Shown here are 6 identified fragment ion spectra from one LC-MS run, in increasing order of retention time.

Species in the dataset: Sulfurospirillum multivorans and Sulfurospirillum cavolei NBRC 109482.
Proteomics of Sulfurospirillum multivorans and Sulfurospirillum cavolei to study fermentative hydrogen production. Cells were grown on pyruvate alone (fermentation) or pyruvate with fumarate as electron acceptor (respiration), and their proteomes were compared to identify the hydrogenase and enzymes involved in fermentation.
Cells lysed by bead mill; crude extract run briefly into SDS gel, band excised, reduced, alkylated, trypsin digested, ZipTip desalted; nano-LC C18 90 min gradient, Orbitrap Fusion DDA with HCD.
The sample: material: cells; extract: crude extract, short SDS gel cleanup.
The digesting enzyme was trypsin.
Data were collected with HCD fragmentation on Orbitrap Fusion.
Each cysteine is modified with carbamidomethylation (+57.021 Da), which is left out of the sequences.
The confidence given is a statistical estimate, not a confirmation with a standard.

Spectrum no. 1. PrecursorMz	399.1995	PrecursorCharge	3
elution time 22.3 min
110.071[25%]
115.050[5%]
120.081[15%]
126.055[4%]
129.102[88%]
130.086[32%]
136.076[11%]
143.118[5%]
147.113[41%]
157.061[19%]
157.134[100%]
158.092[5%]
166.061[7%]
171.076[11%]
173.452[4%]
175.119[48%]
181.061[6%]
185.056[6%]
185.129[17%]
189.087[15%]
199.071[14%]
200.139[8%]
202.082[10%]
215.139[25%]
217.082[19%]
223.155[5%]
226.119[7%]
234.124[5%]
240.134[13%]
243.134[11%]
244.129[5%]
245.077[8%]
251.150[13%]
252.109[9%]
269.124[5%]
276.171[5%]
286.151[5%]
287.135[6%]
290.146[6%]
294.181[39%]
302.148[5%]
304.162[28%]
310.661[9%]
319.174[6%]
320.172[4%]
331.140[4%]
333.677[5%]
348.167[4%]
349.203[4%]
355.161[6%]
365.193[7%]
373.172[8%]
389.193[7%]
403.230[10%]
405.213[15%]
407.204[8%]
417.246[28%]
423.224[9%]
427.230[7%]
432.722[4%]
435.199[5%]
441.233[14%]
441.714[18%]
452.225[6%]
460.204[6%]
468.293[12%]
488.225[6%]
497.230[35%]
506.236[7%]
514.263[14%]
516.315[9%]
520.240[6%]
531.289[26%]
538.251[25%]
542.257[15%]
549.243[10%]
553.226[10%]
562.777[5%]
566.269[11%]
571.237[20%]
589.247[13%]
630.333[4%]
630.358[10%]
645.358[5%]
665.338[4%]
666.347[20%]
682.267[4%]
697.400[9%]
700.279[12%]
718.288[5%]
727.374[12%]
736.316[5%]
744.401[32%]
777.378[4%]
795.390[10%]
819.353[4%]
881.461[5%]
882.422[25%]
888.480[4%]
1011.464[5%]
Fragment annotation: 147.113 (y1 +K); 294.181 (y2 +F); 423.224 (y3 +E); 538.251 (y4 +D); 666.347 (y5 +K); 333.677 (y5++); 795.390 (y6 +E); 882.422 (y7 +S); 441.714 (y7++); 1011.464 (y8 +E); 506.236 (y8++); 562.777 (y9++ +L); 185.129 (b2 +AL); 129.102 (y1-H2O); 130.086 (y1-NH3); 276.171 (y2-H2O); 405.213 (y3-H2O); 520.240 (y4-H2O); 777.378 (y6-H2O); 389.193 (y6-H2O++); 497.230 (y8-H2O++); 157.134 (a2); 355.161 (internal EKD-H2O); 373.172 (internal EKD); 460.204 (internal SEKD); 120.081 (F immonium)
Proposed sequence: ALESEKDEFK
Confidence in the match: near certain
Theoretical neutral mass: 1194.5768 Da
Intensity explained: 42%

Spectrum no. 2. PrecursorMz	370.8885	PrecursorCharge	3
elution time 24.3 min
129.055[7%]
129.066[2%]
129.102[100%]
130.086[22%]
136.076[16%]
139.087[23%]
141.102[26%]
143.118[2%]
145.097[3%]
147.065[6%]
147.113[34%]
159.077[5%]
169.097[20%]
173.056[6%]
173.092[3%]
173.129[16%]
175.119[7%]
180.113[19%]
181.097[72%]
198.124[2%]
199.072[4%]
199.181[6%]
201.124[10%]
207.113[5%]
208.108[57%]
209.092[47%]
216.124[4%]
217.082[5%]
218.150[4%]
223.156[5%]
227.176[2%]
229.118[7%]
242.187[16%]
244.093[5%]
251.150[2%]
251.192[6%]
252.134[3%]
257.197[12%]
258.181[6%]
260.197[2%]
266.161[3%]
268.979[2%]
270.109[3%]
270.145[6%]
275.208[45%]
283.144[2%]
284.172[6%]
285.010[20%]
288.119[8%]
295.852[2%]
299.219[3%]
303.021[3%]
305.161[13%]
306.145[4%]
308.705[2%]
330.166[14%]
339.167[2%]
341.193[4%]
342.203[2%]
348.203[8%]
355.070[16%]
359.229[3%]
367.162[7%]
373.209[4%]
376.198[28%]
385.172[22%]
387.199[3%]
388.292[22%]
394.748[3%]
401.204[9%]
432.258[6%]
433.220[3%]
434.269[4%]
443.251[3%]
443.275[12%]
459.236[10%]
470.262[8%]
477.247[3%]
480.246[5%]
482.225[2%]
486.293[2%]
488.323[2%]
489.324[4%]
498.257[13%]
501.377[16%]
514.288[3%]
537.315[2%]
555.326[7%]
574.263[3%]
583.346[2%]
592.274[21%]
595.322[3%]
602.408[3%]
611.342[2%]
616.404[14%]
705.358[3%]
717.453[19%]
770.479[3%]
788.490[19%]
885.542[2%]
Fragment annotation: 147.113 (y1 +K); 275.208 (y2 +K); 388.292 (y3 +I); 501.377 (y4 +L); 251.192 (y4++); 616.404 (y5 +D); 308.705 (y5++); 717.453 (y6 +T); 359.229 (y6++); 788.490 (y7 +A); 394.748 (y7++); 885.542 (y8 +P); 443.275 (y8++); 295.852 (y8+++); 129.102 (y1-H2O); 130.086 (y1-NH3); 257.197 (y2-H2O); 258.181 (y2-NH3); 770.479 (y7-H2O); 434.269 (y8-H2O++); 208.108 (b2-H2O); 209.092 (b2-NH3); 305.161 (b3-H2O); 306.145 (b3-NH3); 376.198 (b4-H2O); 477.247 (b5-H2O); 592.274 (b6-H2O); 705.358 (b7-H2O); 198.124 (a2); 252.134 (internal PAT-H2O); 270.109 (internal ATD-H2O); 270.145 (internal PAT); 288.119 (internal ATD); 330.166 (internal TDL); 342.203 (internal DLI); 385.172 (internal PATD); 401.204 (internal ATDL); 443.251 (internal TDLI); 482.225 (internal PPATD); 498.257 (internal PATDL); 611.342 (internal PATDLI)
Proposed sequence: QPPATDLIKK
Confidence in the match: near certain
Theoretical neutral mass: 1109.6445 Da
Intensity explained: 57%

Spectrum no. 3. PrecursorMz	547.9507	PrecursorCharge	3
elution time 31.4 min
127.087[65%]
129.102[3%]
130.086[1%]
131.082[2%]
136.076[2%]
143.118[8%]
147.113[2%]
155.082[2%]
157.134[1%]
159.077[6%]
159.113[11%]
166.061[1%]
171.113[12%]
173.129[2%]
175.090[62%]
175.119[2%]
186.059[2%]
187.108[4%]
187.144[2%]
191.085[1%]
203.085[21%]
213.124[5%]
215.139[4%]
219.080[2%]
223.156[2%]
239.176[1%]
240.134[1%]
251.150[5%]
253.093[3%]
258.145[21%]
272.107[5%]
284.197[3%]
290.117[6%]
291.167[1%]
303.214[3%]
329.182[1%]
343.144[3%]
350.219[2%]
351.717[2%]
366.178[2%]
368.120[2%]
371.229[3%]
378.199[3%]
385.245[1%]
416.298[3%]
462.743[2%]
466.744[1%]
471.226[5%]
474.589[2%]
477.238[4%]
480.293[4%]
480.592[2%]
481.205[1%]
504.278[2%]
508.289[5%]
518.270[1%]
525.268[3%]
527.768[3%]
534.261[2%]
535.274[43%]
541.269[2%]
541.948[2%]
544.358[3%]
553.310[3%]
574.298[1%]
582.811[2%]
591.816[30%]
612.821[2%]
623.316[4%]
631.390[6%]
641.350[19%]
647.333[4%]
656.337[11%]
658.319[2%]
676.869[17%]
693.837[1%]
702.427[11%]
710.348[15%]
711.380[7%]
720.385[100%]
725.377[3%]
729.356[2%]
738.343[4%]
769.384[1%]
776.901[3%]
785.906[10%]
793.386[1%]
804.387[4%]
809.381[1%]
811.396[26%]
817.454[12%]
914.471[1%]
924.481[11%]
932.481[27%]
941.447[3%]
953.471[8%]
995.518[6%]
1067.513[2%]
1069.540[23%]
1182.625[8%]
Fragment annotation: 147.113 (y1 +K); 303.214 (y2 +R); 416.298 (y3 +I); 544.358 (y4 +Q); 631.390 (y5 +S); 702.427 (y6 +A); 351.717 (y6++); 817.454 (y7 +D); 932.481 (y8 +D); 466.744 (y8++); 1069.540 (y9 +H); 535.274 (y9++); 1182.625 (y10 +L); 591.816 (y10++); 641.350 (y11++ +V); 676.869 (y12++ +A); 720.385 (y13++ +S); 480.592 (y13+++); 785.906 (y14++ +M); 203.085 (b2 +AM); 290.117 (b3 +S); 129.102 (y1-H2O); 130.086 (y1-NH3); 914.471 (y8-H2O); 582.811 (y10-H2O++); 711.380 (y13-H2O++); 776.901 (y14-H2O++); 272.107 (b3-H2O); 343.144 (b4-H2O); 175.090 (a2); 541.948 (p-H2O+++); 131.082 (internal SA-CO); 143.118 (internal AV-CO); 159.077 (internal SA); 171.113 (internal AV); 191.085 (internal MS-CO); 219.080 (internal MS); 223.156 (internal LH-CO); 240.134 (internal SAV-H2O); 251.150 (internal LH); 253.093 (internal HD); 258.145 (internal SAV); 284.197 (internal AVL); 329.182 (internal SQI); 350.219 (internal VLH); 366.178 (internal LHD); 368.120 (internal HDD); 371.229 (internal SAVL); 481.205 (internal LHDD)
Proposed sequence: AMSAVLHDDASQIRK
Confidence in the match: near certain
Theoretical neutral mass: 1640.8304 Da
Intensity explained: 67%

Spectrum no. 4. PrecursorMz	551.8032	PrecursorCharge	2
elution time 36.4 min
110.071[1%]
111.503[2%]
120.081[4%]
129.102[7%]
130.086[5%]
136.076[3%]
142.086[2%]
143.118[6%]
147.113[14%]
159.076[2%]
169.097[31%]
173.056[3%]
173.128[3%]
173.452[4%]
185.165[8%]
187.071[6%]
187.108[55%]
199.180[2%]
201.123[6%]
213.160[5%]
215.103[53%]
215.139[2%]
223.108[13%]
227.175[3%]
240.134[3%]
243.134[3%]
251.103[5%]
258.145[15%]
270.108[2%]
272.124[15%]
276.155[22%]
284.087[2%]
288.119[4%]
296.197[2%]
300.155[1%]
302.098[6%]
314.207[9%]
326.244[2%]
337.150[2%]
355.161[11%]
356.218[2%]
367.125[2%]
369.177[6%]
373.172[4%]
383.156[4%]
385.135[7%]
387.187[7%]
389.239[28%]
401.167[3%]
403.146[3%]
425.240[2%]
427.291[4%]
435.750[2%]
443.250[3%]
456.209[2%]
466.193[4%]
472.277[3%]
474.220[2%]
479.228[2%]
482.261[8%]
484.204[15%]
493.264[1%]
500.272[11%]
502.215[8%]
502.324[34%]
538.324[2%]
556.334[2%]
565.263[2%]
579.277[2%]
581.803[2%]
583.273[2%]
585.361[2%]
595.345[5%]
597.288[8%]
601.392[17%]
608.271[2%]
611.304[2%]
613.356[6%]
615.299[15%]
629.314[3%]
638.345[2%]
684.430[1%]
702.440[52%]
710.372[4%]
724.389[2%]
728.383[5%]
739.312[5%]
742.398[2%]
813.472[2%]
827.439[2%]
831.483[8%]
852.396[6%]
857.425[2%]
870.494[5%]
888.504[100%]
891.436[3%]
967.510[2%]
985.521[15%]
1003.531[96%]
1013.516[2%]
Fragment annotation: 147.113 (y1 +K); 276.155 (y2 +E); 389.239 (y3 +I); 502.324 (y4 +L); 601.392 (y5 +V); 702.440 (y6 +T); 831.483 (y7 +E); 888.504 (y8 +G); 1003.531 (y9 +D); 215.103 (b2 +VD); 272.124 (b3 +G); 401.167 (b4 +E); 502.215 (b5 +T); 129.102 (y1-H2O); 130.086 (y1-NH3); 258.145 (y2-H2O); 684.430 (y6-H2O); 813.472 (y7-H2O); 870.494 (y8-H2O); 435.750 (y8-H2O++); 985.521 (y9-H2O); 493.264 (y9-H2O++); 383.156 (b4-H2O); 484.204 (b5-H2O); 583.273 (b6-H2O); 187.108 (a2); 373.172 (a4); 474.220 (a5); 159.076 (internal GE-CO); 173.056 (internal DG); 173.128 (internal TV-CO); 185.165 (internal VL-CO); 187.071 (internal GE); 199.180 (internal LI-CO); 201.123 (internal TV); 213.160 (internal VL); 215.139 (internal IE-CO); 227.175 (internal LI); 243.134 (internal IE); 270.108 (internal GET-H2O); 284.087 (internal DGE-H2O); 288.119 (internal GET); 296.197 (internal TVL-H2O); 302.098 (internal DGE); 314.207 (internal TVL); 326.244 (internal VLI); 356.218 (internal LIE); 387.187 (internal GETV); 403.146 (internal DGET); 427.291 (internal TVLI); 443.250 (internal ETVL)
Proposed sequence: VDGETVLIEK
Confidence in the match: near certain
Theoretical neutral mass: 1101.5918 Da
Intensity explained: 75%

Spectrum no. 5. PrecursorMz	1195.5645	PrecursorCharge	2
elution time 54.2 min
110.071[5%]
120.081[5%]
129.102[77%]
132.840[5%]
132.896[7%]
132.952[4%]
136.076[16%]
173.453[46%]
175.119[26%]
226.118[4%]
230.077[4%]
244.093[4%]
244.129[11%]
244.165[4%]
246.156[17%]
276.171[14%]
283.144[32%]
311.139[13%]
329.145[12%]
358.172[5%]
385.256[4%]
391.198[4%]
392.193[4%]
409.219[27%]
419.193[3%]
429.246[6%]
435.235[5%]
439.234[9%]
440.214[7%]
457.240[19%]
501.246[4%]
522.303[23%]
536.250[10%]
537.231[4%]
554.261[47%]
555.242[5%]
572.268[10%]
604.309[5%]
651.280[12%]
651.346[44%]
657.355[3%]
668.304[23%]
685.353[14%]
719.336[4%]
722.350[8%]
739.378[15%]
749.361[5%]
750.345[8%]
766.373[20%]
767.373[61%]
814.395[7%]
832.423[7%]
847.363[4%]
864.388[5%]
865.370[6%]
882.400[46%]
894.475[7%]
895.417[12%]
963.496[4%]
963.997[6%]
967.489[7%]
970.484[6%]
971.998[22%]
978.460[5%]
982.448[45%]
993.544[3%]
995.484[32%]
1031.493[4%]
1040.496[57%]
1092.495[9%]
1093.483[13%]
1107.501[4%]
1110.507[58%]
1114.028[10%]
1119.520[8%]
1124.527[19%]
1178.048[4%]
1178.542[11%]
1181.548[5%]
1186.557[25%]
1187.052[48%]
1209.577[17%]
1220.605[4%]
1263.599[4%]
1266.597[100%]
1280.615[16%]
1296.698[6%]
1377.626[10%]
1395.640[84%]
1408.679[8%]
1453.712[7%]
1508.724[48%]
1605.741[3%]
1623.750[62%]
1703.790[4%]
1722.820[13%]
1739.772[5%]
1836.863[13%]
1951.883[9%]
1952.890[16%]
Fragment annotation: 175.119 (y1 +R); 246.156 (y2 +A); 409.219 (y3 +Y); 522.303 (y4 +L); 651.346 (y5 +E); 766.373 (y6 +D); 895.417 (y7 +E); 982.448 (y8 +S); 1110.507 (y9 +Q); 1209.577 (y10 +V); 1266.597 (y11 +G); 1395.640 (y12 +E); 1508.724 (y13 +I); 1623.750 (y14 +D); 1722.820 (y15 +V); 1836.863 (y16 +N); 1951.883 (y17 +D); 1040.496 (y18++ +K); 1114.028 (y19++ +F); 311.139 (b2 +YF); 439.234 (b3 +K); 554.261 (b4 +D); 668.304 (b5 +N); 767.373 (b6 +V); 882.400 (b7 +D); 995.484 (b8 +I); 1124.527 (b9 +E); 1181.548 (b10 +G); 1280.615 (b11 +V); 1408.679 (b12 +Q); 1739.772 (b15 +SED); 392.193 (y3-NH3); 1092.495 (y9-H2O); 1093.483 (y9-NH3); 1377.626 (y12-H2O); 1605.741 (y14-H2O); 1031.493 (y18-H2O++); 536.250 (b4-H2O); 537.231 (b4-NH3); 651.280 (b5-NH3); 749.361 (b6-H2O); 750.345 (b6-NH3); 864.388 (b7-H2O); 865.370 (b7-NH3); 978.460 (b8-NH3); 1107.501 (b9-NH3); 1263.599 (b11-NH3); 283.144 (a2); 739.378 (a6); 967.489 (a8); 1186.557 (p-H2O++); 1187.052 (p-NH3++); 230.077 (internal DN); 244.129 (internal KD); 276.171 (internal FK); 329.145 (internal DNV); 358.172 (internal KDN); 391.198 (internal FKD); 457.240 (internal KDNV); 120.081 (F immonium); 136.076 (Y immonium); 1952.890 (y17 13C)
Proposed sequence: YFKDNVDIEGVQSEDELYAR
Confidence in the match: near certain
Theoretical neutral mass: 2389.1074 Da
Intensity explained: 79%

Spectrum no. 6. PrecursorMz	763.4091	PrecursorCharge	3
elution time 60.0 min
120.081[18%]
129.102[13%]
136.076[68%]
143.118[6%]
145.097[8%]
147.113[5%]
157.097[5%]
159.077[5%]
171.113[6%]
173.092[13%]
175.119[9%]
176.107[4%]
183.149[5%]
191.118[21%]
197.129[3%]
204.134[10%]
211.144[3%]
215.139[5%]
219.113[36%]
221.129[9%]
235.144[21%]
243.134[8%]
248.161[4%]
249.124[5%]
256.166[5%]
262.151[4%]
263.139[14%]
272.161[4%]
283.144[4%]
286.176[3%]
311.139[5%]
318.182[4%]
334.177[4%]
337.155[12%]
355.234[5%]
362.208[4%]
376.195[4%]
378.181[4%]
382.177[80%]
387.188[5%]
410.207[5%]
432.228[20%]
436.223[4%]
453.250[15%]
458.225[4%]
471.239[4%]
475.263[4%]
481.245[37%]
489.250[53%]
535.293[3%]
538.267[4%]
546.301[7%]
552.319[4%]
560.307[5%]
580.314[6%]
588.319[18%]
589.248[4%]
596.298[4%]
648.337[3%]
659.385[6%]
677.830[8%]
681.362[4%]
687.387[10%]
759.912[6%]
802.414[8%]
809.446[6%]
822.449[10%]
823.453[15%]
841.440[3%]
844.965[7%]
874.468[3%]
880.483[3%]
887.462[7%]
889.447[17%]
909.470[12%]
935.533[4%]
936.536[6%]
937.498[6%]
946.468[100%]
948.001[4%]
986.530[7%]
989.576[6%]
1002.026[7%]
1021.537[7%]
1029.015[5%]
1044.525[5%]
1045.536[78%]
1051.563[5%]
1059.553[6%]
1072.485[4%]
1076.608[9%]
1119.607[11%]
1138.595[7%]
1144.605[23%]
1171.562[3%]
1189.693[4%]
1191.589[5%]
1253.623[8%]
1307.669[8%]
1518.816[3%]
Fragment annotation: 175.119 (y1 +R); 989.576 (y9); 1076.608 (y10 +S); 1189.693 (y11 +L); 1518.816 (y14 +AEE); 759.912 (y14++); 809.446 (y15++ +V); 844.965 (y16++ +A); 880.483 (y17++ +A); 937.498 (y18++ +N); 1002.026 (y19++ +E); 173.092 (b2 +TA); 286.176 (b3 +L); 841.440 (b9); 145.097 (a2)
Proposed sequence: TALENAAVAEELSSTSLQIGKR
Confidence in the match: very likely
Theoretical neutral mass: 2287.2020 Da
Intensity explained: 8%
Probable second peptide in the scan: AFYVVGSDVVGPMGK (2+, m/z 763.39): 147.113 (y1); 204.134 (y2); 219.113 (b2); 382.177 (b3); 432.228 (y4); 481.245 (b4); 489.250 (y5); 580.314 (b5); 588.319 (y6); 687.387 (y7); 802.414 (y8); 889.447 (y9); 946.468 (y10); 1045.536 (y11); 1144.605 (y12); 1307.669 (y13)